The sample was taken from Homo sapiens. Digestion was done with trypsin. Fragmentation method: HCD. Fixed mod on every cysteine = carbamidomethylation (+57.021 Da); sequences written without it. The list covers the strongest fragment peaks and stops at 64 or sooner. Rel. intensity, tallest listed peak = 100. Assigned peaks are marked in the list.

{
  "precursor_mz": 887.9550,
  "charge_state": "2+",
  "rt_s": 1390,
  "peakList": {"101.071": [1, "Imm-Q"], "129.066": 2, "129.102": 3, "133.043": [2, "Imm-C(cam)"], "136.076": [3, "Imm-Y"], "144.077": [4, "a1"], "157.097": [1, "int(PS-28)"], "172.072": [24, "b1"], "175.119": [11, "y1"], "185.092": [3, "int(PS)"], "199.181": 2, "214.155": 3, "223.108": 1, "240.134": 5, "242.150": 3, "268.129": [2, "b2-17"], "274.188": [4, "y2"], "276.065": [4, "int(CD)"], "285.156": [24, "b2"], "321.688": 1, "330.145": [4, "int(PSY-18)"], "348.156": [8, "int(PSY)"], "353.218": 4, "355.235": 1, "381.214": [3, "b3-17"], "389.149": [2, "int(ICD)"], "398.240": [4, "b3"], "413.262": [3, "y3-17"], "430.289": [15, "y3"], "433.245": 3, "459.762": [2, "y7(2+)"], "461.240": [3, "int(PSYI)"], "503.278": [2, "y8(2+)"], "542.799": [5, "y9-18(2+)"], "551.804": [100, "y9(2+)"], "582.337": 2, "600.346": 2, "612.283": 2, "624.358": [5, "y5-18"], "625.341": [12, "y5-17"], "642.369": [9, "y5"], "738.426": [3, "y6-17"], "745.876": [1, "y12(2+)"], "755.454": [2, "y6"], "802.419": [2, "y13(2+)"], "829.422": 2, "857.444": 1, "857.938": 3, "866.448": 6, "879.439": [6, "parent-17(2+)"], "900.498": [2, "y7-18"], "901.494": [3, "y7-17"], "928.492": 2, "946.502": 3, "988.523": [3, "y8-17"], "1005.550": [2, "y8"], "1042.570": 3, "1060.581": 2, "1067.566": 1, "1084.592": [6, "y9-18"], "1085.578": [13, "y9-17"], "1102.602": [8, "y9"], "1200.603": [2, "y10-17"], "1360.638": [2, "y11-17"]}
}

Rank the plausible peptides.
[+43.0058]-QLICDPSYIPDRVR (almost certain)

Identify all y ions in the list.
y1, y2, y3, y5, y6, y7, y8, y9, y12 and y13.

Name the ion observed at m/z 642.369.
The annotation at m/z 642.369 is y5, which stands for the last 5 residues (PDRVR), charge 1+.

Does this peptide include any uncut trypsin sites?
Missed cleavages: 1; C-terminal to R12.